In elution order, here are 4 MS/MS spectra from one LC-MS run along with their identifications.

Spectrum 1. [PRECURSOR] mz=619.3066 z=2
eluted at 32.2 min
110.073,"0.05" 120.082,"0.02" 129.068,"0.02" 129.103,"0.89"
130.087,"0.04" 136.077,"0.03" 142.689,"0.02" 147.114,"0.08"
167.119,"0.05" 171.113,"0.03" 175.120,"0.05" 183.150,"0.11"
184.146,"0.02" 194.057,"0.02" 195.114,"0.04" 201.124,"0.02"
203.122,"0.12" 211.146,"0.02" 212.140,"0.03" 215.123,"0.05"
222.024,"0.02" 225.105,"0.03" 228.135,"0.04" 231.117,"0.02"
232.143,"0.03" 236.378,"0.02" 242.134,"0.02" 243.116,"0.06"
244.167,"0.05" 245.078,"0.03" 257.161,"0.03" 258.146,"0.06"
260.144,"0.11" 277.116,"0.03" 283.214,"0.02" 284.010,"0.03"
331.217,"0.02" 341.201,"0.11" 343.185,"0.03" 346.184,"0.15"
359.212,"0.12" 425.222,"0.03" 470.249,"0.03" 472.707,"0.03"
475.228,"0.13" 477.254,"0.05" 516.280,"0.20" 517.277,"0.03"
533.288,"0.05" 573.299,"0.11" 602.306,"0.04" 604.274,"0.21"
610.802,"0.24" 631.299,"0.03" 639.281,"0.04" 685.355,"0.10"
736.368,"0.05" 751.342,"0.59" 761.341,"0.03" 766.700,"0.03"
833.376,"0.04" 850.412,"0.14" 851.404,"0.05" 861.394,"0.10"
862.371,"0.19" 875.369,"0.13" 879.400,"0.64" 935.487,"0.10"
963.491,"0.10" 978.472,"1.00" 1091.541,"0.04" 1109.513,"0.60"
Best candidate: KMVQFEENGR [secure, 99%]
Monoisotopic mass: 1236.5921 Da | Explained intensity: 59%
Interpreted peaks: 978.472 (y8), 879.400 (y7), 1109.513 (y9), 751.342 (y6), 610.802 (precursor-17^2), 604.274 (y5), 862.371 (y7-17), 346.184 (y3), 475.228 (y4), 203.122 (int MV-28), 359.212 (b3), 260.144 (b2), 341.201 (b3-18), 861.394 (y7-18), 243.116 (b2-17), 175.120 (y1), 228.135 (int VQ), 470.249 (b4-17), 232.143 (y2), 231.117 (int MV), 120.082 (imm. F), 331.217 (a3), 242.134 (b2-18)

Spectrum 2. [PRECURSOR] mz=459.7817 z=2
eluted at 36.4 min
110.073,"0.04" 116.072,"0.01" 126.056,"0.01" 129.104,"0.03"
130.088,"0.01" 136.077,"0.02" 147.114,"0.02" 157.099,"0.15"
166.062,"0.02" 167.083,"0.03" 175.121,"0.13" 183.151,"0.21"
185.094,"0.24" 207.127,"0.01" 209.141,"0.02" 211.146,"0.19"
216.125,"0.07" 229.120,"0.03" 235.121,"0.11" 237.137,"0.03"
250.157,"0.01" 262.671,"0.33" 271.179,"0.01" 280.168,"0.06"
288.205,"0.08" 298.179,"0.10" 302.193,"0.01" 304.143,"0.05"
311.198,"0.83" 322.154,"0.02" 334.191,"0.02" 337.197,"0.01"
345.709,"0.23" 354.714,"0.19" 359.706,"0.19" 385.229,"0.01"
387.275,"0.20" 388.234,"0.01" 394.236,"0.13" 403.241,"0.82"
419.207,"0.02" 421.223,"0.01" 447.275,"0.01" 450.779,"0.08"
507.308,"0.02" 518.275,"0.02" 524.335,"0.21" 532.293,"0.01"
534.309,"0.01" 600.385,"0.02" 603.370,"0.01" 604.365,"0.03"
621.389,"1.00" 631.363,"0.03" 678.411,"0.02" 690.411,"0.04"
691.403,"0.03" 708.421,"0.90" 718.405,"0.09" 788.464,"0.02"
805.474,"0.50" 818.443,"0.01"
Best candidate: LPSPHVLR [secure, 99%]
Monoisotopic mass: 917.5447 Da | Explained intensity: 91%
Interpreted peaks: 621.389 (y5), 708.421 (y6), 311.198 (y5^2), 403.241 (y7^2), 805.474 (y7), 262.671 (y4^2), 185.094 (int PS), 345.709 (y6-18^2), 524.335 (y4), 183.151 (a2), 387.275 (y3), 354.714 (y6^2), 211.146 (b2), 157.099 (int PS-28), 175.121 (y1), 394.236 (y7-18^2), 235.121 (int PH), 298.179 (b3), 288.205 (y2), 450.779 (precursor-18^2), 280.168 (b3-18), 304.143 (int SPH-18), 690.411 (y6-18), 110.073 (imm. H), 604.365 (y5-17), 631.363 (b6), 167.083 (int PS-18), 237.137 (int HV), 507.308 (y4-17), 334.191 (int PHV), 419.207 (int PSPH), 518.275 (int PSPHV), 209.141 (int HV-28), 322.154 (int SPH), 421.223 (int SPHV), 207.127 (int PH-28), 271.179 (y2-17), 447.275 (int PHVL), 603.370 (a6), 532.293 (b5)

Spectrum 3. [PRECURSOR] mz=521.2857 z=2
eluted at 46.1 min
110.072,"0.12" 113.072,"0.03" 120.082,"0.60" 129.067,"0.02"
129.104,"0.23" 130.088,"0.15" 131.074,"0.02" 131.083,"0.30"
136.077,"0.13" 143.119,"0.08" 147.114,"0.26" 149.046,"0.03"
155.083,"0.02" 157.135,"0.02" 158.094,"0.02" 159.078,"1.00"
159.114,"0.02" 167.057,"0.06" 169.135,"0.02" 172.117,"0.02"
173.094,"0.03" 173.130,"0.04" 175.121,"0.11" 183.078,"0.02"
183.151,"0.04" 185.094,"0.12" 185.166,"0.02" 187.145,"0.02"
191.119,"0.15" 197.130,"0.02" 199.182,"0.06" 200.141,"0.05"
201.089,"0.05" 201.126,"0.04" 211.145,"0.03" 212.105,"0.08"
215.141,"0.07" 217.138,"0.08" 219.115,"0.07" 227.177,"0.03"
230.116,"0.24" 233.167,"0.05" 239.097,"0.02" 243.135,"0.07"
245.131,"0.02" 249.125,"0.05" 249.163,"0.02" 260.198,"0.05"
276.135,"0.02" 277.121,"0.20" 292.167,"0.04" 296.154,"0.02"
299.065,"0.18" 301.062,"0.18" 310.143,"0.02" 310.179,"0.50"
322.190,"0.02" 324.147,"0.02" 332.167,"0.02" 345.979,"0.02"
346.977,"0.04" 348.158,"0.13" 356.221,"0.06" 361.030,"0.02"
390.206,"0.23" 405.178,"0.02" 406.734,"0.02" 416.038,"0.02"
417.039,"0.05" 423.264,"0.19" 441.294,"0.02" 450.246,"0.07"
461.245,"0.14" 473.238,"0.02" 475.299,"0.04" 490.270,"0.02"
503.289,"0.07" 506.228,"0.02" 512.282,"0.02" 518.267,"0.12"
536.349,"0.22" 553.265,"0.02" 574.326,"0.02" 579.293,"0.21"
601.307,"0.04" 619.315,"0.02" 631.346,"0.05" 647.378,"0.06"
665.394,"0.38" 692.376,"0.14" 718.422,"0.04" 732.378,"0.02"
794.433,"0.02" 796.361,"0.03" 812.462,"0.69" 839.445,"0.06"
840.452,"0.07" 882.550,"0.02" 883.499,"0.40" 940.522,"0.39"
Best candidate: TGAFELIYK [secure, 99%]
Monoisotopic mass: 1040.5542 Da | Explained intensity: 72%
Interpreted peaks: 159.078 (b2), 812.462 (y6), 120.082 (imm. F), 310.179 (y2), 883.499 (y7), 940.522 (y8), 665.394 (y5), 131.083 (a2), 147.114 (y1), 230.116 (b3), 129.104 (y1-18), 390.206 (int FEL), 536.349 (y4), 277.121 (int FE), 423.264 (y3), 191.119 (int AF-28), 130.088 (y1-17), 461.245 (int AFEL), 136.077 (imm. Y), 348.158 (int AFE), 212.105 (b3-18), 219.115 (int AF), 243.135 (int EL), 503.289 (int FELI), 215.141 (int EL-28), 199.182 (int LI-28), 647.378 (y5-18), 356.221 (int ELI), 249.125 (int FE-28), 292.167 (y2-18), 601.307 (b6-18), 227.177 (int LI), 506.228 (b5), 405.178 (int GAFE), 129.067 (int GA), 512.282 (precursor-18^2), 406.734 (y6^2), 276.135 (int GAF), 619.315 (b6)

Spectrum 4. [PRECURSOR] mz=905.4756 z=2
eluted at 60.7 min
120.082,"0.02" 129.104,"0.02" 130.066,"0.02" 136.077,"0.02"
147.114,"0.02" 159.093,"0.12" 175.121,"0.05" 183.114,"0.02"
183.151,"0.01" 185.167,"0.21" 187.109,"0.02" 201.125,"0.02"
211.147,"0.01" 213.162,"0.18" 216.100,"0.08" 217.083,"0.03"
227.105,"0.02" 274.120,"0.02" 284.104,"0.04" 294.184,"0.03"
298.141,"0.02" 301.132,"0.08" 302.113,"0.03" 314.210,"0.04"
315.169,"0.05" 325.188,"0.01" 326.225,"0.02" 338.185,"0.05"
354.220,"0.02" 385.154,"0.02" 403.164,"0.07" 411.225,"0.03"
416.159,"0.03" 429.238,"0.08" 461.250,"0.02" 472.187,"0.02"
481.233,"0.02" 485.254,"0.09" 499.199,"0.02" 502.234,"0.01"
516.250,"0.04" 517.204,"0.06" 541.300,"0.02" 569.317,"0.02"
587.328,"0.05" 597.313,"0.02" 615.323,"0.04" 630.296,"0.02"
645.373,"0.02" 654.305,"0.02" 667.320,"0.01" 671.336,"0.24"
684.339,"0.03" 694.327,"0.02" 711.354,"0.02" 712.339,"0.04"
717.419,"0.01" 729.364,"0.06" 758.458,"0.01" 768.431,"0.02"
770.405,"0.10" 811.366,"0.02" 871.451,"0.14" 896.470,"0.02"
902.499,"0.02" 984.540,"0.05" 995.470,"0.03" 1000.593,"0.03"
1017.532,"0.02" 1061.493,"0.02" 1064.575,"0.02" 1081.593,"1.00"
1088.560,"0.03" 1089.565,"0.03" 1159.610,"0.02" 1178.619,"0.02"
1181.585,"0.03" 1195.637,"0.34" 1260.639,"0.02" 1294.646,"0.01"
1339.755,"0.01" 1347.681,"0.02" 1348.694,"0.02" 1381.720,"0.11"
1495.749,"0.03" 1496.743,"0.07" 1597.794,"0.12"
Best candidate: LVTDWNPLTVWFYR [secure, 99%]
Monoisotopic mass: 1808.9250 Da | Explained intensity: 77%
Interpreted peaks: 1081.593 (y8), 1195.637 (y9), 671.336 (y4), 185.167 (a2), 213.162 (b2), 871.451 (y6), 1597.794 (y12), 159.093 (imm. W), 1381.720 (y10), 770.405 (y5), 485.254 (y3), 429.238 (b4), 301.132 (int WN), 1496.743 (y11), 403.164 (int TDW), 729.364 (b6), 175.121 (y1), 587.328 (a5), 338.185 (y2), 984.540 (y7), 615.323 (b5), 314.210 (b3), 712.339 (b6-17), 217.083 (int TD), 411.225 (b4-18), 416.159 (int DWN), 541.300 (y8^2), 120.082 (imm. F), 1064.575 (y8-17), 385.154 (int TDW-18), 896.470 (precursor-18^2), 711.354 (b6-18), 136.077 (imm. Y), 183.114 (int VT-18), 1178.619 (y9-17), 597.313 (b5-18), 654.305 (y4-17), 201.125 (int VT), 183.151 (int PL-28), 502.234 (int VTDW), 325.188 (int NPL), 211.147 (int PL)

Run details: The biological source of the sample is Homo sapiens. The experiment used HCD for fragmentation.